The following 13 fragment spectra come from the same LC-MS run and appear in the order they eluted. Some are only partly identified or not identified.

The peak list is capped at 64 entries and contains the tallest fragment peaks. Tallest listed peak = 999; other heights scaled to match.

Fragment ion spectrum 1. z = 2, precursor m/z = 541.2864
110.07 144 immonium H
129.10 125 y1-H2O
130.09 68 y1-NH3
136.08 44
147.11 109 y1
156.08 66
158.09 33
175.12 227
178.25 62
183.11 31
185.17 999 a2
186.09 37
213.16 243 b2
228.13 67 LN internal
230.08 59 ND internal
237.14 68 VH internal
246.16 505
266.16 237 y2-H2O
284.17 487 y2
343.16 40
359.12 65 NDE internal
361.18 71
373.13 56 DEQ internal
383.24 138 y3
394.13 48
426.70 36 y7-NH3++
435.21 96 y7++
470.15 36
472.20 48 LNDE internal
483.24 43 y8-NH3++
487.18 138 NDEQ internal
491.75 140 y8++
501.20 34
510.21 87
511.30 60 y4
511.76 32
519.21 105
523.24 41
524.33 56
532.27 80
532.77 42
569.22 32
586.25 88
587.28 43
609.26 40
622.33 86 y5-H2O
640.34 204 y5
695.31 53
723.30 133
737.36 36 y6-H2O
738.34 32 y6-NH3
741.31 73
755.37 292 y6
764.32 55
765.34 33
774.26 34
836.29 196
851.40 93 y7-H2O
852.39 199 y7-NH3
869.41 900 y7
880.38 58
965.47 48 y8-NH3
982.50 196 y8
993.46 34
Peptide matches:
1) VLNDEQVHK (confidence 0.99)
Precursor error: +1.7 ppm
Intensity explained: 68%
Bonds covered: 8 of 8
Stretches of unproven order: none

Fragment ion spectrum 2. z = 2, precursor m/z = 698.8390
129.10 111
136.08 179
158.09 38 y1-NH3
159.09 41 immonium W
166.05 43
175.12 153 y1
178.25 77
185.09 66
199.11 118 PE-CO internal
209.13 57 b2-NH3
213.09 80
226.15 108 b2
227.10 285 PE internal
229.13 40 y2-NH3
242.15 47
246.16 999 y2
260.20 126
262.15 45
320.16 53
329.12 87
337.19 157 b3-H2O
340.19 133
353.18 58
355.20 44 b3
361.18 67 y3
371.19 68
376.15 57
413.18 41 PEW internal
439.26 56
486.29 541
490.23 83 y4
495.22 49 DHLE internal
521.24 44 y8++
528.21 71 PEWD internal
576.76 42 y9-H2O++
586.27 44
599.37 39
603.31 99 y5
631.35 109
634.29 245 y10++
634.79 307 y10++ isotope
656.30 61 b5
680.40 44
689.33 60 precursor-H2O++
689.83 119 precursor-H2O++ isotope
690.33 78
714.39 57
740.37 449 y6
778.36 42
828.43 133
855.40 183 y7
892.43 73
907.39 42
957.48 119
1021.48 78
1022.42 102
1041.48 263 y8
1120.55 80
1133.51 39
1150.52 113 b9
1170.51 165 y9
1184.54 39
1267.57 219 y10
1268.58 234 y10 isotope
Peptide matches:
1) KPEWDHLEDAR with an M+1 precursor (confidence 0.99)
Intensity explained: 63%
Bonds covered: 10 of 10
Stretches of unproven order: none

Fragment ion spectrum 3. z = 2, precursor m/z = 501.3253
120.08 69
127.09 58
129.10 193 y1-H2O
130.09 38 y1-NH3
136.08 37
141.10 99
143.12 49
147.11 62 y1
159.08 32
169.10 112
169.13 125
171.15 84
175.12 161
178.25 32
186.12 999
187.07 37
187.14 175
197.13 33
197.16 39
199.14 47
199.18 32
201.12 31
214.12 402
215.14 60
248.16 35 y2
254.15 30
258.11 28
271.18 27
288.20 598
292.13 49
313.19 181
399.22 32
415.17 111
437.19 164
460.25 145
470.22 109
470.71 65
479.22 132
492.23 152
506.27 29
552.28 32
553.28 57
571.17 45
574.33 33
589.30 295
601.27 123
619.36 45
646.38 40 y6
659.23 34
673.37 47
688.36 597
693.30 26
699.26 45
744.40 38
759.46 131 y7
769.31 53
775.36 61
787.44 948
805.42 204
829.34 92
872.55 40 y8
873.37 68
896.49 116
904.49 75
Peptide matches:
1) KIIADVLTK with an M+1 precursor (confidence 0.70)

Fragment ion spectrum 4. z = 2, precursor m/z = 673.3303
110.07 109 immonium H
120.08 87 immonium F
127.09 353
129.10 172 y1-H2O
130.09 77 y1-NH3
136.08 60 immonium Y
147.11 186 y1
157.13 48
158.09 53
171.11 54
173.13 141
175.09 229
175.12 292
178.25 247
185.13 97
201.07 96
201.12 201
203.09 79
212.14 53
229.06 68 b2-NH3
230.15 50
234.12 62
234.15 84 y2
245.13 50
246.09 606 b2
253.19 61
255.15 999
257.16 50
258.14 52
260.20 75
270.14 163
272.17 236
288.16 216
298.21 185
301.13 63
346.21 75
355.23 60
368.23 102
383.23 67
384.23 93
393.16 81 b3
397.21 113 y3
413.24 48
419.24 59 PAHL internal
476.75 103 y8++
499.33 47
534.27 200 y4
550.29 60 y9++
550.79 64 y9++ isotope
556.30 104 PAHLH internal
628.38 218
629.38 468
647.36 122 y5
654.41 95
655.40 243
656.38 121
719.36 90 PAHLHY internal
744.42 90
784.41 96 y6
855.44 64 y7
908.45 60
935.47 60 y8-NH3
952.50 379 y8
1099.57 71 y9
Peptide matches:
1) MNFPAHLHYSK with an M+1 precursor (confidence 0.99)
Intensity explained: 34%
Bonds covered: 9 of 10
Taxon: Neomoorella thermoacetica
Stretches of unproven order: M1-N2

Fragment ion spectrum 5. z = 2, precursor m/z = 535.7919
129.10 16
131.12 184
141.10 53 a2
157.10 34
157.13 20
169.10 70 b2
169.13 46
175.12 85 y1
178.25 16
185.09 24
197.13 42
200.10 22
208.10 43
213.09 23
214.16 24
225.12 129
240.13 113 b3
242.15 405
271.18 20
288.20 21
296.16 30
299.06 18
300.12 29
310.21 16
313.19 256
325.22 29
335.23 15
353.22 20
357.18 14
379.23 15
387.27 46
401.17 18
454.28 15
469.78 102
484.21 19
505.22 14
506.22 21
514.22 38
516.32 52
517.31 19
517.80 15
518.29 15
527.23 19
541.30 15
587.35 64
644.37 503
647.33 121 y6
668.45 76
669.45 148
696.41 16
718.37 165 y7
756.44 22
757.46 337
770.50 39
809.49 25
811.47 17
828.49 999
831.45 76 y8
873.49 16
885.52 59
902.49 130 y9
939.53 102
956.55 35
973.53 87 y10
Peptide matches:
1) PAALAGMNLGR (confidence 0.98)
Precursor error: -0.9 ppm
Intensity explained: 17%
Bonds covered: 6 of 10
Stretches of unproven order: G6-G10

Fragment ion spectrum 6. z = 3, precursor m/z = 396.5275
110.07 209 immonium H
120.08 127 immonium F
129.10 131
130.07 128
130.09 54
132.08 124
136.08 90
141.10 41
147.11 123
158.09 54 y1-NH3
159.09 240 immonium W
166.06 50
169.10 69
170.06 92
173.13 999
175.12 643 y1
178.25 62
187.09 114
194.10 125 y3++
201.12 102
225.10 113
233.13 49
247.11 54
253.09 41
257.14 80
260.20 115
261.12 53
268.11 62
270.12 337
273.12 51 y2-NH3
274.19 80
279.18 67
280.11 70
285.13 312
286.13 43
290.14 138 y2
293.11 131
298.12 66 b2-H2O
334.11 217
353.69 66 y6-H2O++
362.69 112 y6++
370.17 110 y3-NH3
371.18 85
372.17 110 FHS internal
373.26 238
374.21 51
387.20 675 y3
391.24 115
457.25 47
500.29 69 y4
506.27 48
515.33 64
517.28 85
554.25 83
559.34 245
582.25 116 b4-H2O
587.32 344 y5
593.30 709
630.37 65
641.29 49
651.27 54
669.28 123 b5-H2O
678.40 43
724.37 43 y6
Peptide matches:
1) EWFHSLPDR with an M+1 precursor (confidence 0.99)
Intensity explained: 36%
Bonds covered: 6 of 8
Taxon: Moorella thermoacetica
Stretches of unproven order: E1-F3

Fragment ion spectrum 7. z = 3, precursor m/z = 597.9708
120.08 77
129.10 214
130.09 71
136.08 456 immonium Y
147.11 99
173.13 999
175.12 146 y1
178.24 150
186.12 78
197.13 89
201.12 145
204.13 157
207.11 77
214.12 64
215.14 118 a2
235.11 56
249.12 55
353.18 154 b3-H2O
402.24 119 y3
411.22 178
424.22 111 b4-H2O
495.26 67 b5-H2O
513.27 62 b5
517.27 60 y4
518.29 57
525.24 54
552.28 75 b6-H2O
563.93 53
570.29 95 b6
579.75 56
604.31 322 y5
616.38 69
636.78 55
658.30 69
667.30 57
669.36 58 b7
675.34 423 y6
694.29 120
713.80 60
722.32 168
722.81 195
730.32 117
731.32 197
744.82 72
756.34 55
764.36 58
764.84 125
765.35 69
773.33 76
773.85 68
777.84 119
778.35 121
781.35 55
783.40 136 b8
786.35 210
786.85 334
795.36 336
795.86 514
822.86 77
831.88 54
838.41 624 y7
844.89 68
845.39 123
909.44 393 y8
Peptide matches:
1) ELQAAGVNVAYASDNIR with an M+1 precursor (confidence 0.80)
2) ELQAAGVN(+0.98)VAYASDNIR (confidence 0.05)

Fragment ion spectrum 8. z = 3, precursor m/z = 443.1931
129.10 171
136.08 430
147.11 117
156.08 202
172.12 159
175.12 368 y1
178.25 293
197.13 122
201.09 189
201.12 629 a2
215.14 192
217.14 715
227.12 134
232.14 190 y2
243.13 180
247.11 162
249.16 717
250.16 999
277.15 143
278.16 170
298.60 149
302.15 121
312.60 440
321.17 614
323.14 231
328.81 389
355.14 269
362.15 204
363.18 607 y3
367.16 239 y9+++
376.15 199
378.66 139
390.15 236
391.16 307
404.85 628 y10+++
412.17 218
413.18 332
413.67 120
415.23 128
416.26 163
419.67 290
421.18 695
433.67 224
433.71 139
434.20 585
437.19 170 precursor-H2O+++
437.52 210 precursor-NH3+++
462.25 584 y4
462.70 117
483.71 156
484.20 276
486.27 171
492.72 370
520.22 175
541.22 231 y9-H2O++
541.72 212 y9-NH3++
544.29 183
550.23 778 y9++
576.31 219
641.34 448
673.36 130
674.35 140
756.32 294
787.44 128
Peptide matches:
1) DLDQNLEVMGR + a calcium ion in place of two protons (+37.947 Da) (site open) (confidence 0.90)

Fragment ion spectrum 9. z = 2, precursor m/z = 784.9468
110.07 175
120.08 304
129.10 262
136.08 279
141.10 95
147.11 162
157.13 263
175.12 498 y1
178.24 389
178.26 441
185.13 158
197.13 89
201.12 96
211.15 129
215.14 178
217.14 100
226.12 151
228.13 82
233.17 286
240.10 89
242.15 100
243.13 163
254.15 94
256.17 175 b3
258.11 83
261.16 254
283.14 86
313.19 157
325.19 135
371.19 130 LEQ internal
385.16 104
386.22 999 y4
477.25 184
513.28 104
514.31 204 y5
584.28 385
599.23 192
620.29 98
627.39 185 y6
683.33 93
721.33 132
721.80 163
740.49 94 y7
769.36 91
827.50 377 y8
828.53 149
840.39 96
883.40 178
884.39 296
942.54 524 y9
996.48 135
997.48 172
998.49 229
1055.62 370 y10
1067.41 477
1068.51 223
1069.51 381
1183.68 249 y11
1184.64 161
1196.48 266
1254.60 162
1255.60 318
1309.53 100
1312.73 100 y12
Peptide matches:
1) AALEQLDSILKPGGR with an M+1 precursor (confidence 0.99)
Intensity explained: 29%
Bonds covered: 10 of 14
Stretches of unproven order: A1-L3, P12-G14

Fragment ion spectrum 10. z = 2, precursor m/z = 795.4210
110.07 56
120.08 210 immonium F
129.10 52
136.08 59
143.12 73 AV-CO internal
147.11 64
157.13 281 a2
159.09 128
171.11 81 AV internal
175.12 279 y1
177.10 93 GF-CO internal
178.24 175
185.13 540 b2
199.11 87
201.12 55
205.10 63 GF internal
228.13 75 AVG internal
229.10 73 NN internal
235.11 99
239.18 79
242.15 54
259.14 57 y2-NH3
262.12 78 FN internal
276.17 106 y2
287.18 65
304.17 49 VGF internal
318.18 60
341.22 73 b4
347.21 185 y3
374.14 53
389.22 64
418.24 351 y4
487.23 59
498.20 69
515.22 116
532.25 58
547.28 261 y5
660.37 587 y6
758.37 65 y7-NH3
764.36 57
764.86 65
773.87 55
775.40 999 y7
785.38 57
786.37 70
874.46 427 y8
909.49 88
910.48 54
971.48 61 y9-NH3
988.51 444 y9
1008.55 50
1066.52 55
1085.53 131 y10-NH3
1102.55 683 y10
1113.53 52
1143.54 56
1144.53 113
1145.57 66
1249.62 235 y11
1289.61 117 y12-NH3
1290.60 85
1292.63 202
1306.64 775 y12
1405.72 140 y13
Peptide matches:
1) LAVGFNNVDLEAATR (confidence 0.99)
Precursor error: +4.1 ppm
Intensity explained: 75%
Bonds covered: 13 of 14
Stretches of unproven order: L1-A2

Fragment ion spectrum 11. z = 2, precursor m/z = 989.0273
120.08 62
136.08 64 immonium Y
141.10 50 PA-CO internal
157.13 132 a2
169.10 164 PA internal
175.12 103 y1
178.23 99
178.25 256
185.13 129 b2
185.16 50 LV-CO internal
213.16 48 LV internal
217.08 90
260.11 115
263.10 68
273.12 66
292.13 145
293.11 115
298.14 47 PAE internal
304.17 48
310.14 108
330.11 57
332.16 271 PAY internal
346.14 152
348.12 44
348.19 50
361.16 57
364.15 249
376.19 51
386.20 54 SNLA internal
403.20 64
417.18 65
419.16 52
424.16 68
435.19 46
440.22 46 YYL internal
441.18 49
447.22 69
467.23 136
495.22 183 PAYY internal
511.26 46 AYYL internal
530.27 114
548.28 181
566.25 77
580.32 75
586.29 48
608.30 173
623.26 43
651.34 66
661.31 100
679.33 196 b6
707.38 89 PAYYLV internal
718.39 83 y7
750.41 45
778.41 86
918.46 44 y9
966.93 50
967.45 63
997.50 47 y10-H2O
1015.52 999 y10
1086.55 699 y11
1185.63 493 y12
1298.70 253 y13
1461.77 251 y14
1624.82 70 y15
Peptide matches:
1) ALPAYYLVAPAEASSNLAR (confidence 0.99)
Precursor error: +1.7 ppm
Intensity explained: 57%
Bonds covered: 10 of 18
Stretches of unproven order: A1-L2, P3-A4, A11-E12, A13-A18

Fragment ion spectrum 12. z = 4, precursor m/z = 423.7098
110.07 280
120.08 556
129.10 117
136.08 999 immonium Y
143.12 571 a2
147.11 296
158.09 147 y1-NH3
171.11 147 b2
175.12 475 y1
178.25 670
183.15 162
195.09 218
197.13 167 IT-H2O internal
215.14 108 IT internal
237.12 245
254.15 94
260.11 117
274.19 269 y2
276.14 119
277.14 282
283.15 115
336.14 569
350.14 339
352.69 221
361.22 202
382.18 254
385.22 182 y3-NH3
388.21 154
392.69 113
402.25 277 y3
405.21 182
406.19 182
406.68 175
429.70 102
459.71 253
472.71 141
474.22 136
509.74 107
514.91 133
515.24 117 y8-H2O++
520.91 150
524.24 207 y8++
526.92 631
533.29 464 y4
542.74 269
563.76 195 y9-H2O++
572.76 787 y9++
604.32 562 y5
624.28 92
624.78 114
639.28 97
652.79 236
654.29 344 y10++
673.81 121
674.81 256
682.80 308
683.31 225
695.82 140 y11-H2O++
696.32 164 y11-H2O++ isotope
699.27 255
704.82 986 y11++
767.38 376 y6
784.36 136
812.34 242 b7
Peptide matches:
1) LGITYPEIYAMQVR + a calcium ion in place of two protons (+37.947 Da) (site open) (confidence 0.90)

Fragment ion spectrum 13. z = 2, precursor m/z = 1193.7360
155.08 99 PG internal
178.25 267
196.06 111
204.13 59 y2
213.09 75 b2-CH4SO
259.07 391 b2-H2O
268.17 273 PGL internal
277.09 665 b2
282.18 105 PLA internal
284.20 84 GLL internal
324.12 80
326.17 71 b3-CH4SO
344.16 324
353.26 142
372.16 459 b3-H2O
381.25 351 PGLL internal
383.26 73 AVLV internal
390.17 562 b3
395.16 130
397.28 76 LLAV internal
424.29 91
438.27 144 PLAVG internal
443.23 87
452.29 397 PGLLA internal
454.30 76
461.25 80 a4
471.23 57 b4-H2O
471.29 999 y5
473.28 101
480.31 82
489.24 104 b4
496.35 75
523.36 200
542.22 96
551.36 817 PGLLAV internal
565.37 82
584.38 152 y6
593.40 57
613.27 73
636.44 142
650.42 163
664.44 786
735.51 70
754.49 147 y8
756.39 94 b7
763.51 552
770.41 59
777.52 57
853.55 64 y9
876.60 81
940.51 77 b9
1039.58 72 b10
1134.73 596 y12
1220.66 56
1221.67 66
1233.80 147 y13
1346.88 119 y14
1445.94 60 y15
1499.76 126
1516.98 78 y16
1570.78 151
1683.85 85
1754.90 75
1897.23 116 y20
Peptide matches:
1) EM(+15.99)IVPGLLAVLVPLAVGLIPGLGK with an M+1 precursor (confidence 0.99)
Intensity explained: 63%
Bonds covered: 14 of 23
Taxon: Moorella thermoacetica
Stretches of unproven order: E1-M2, P5-L7, P13-A15, G17-L18, P20-L22, G23-K24

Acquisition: Source species: Moorella thermoacetica ATCC 39073. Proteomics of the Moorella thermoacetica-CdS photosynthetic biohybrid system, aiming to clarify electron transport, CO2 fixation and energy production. Sample details: strain: ATCC 39073. Digestion enzyme: trypsin. Precursors were fragmented using HCD; instrument: Orbitrap Fusion Lumos.